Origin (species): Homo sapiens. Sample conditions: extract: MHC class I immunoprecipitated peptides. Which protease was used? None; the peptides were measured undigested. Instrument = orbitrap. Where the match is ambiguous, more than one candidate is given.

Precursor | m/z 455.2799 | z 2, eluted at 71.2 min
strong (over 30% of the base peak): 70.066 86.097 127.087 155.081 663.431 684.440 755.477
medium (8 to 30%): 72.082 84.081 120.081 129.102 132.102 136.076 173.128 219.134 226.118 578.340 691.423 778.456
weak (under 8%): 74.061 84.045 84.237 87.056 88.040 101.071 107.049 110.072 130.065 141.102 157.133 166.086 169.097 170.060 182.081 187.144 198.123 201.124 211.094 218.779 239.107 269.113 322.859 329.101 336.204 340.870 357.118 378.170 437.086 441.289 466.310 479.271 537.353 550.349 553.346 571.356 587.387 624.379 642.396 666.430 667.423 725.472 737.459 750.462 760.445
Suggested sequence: GPAPRVLSL
Confidence: confident, 99%
Molecular formula: C41H72N12O11; Calculated mass: 908.5444 Da; Error: +1.0 ppm; Bond coverage: 7 of 8; Observed mass: 908.545 Da
Ion assignments: 70.066 is imm. P; 72.082 is imm. V; 86.097 is imm. L/I; 127.087 is a2; 132.102 is y1; 141.102 is int PA-CO; 155.081 is b2; 169.097 is int PA; 198.123 is a3; 201.124 is y2-H2O; 219.134 is y2; 226.118 is b3; 466.310 is int PRVL; 479.271 is b5; 550.349 is a6; 553.346 is int PRVLS; 578.340 is b6; 587.387 is y5; 663.431 is a7; 666.430 is y6-H2O; 684.440 is y6; 691.423 is b7; 737.459 is y7-H2O; 750.462 is a8; 755.477 is y7; 760.445 is b8-H2O; 778.456 is b8